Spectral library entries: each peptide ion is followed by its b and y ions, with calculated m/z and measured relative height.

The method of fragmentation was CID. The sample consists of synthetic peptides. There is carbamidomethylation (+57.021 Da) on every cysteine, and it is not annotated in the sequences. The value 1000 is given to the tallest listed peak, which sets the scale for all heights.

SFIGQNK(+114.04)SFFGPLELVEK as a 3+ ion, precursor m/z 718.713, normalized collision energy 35
235.108=160 [b2+]  244.658=30 [y4++]  276.155=70 [y2+]
309.179=20 [y5++]  348.192=130 [b3+]  365.721=20 [y6++]
375.224=80 [y3+]  405.213=50 [b4+]  414.247=370 [y7++]
442.758=190 [y8++]  445.230=60 [b7++]  488.308=140 [y4+]
488.746=70 [b8++]  516.292=380 [y9++]  533.272=100 [b5+]
562.280=100 [b9++]  589.826=160 [y10++]  617.350=140 [y5+]
633.342=90 [y11++]  635.814=390 [b10++]  647.315=160 [b6+]
664.325=230 [b11++]  730.435=90 [y6+]  754.411=110 [y12++]
769.394=70 [b13++]  811.433=200 [y13++]  827.487=720 [y7+]
833.915=90 [b14++]  875.462=130 [y14++]  884.509=870 [y8+]
889.453=130 [b7+]  890.457=220 [b15++]  903.973=460 [y15++]
939.991=90 [b16++]  960.515=1000 [y16++]  976.485=110 [b8+]
1004.512=110 [b17++]  1031.577=470 [y9+]  1034.049=90 [y17++]
1123.553=110 [b9+]  1178.646=60 [y10+]  1265.678=20 [y11+]
1270.621=50 [b10+]  1327.643=70 [b11+]

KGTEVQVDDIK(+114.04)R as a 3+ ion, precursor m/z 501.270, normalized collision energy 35
175.119=100 [y1+]  186.124=20 [b2+]  208.611=20 [b4++]
258.145=20 [b5++]  265.674=140 [y3++]  287.171=20 [b3+]
322.174=260 [b6++]  323.188=200 [y4++]  371.708=160 [b7++]
380.701=340 [y5++]  416.214=180 [b4+]  417.257=800 [y2+]
429.222=50 [b8++]  430.235=280 [y6++]  486.735=120 [b9++]
494.265=10 [y7++]  515.282=440 [b5+]  530.341=300 [y3+]
543.799=70 [y8++]  608.320=40 [y9++]  643.341=1000 [b6+]
645.368=640 [y4+]  658.844=20 [y10++]  664.346=90 [b11++]
687.355=250 [y11++]  742.409=350 [b7+]  760.395=940 [y5+]
857.436=100 [b8+]  859.463=370 [y6+]  972.463=200 [b9+]
987.522=20 [y7+]  1085.547=40 [b10+]  1086.590=20 [y8+]

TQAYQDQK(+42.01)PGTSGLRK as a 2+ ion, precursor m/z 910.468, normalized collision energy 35
301.151=50 [b3+]  303.214=20 [y2+]  408.240=20 [y8++]
464.214=20 [b4+]  473.319=50 [y4+]  551.762=10 [b9++]
557.322=20 [y10++]  560.352=50 [y5+]  592.273=30 [b5+]
614.836=70 [y11++]  630.796=30 [b11++]  661.399=20 [y6+]
678.865=30 [y12++]  702.823=10 [b13++]  707.299=170 [b6+]
718.421=30 [y7+]  760.397=140 [y13++]  795.915=210 [y14++]
815.473=1000 [y8+]  835.358=230 [b7+]  837.416=30 [b15++]
859.945=50 [y15++]  985.579=190 [y9+]  1005.464=170 [b8+]
1113.637=510 [y10+]  1228.664=150 [y11+]  1260.585=10 [b11+]
1356.723=100 [y12+]  1519.786=50 [y13+]  1590.823=40 [y14+]

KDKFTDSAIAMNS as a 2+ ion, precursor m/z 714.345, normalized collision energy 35
220.093=70 [y2+]  244.129=30 [b2+]  351.133=80 [y3+]
372.224=10 [b3+]  422.170=70 [y4+]  503.764=60 [b9++]
519.293=70 [b4+]  535.254=40 [y5+]  539.282=120 [b10++]
592.784=40 [y11++]  604.803=480 [b11++]  606.292=90 [y6+]
620.340=80 [b5+]  650.298=60 [y12++]  661.824=1000 [b12++]
693.324=130 [y7+]  735.367=300 [b6+]  808.351=30 [y8+]
822.399=50 [b7+]  893.436=140 [b8+]  909.398=40 [y9+]
1006.520=580 [b9+]  1056.467=20 [y10+]  1077.557=330 [b10+]
1184.562=60 [y11+]  1208.598=290 [b11+]  1299.589=90 [y12+]

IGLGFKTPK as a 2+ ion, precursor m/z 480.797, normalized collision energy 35
147.113=290 [y1+]  171.113=200 [b2+]  244.166=180 [y2+]
284.197=70 [b3+]  310.692=20 [y5++]  339.203=100 [y6++]
341.218=40 [b4+]  345.213=150 [y3+]  359.218=960 [b7++]
395.745=870 [y7++]  407.745=40 [b8++]  424.255=1000 [y8++]
473.308=310 [y4+]  488.287=50 [b5+]  616.382=120 [b6+]
620.377=130 [y5+]  677.398=550 [y6+]  717.429=330 [b7+]
790.482=330 [y7+]  814.482=110 [b8+]  847.504=150 [y8+]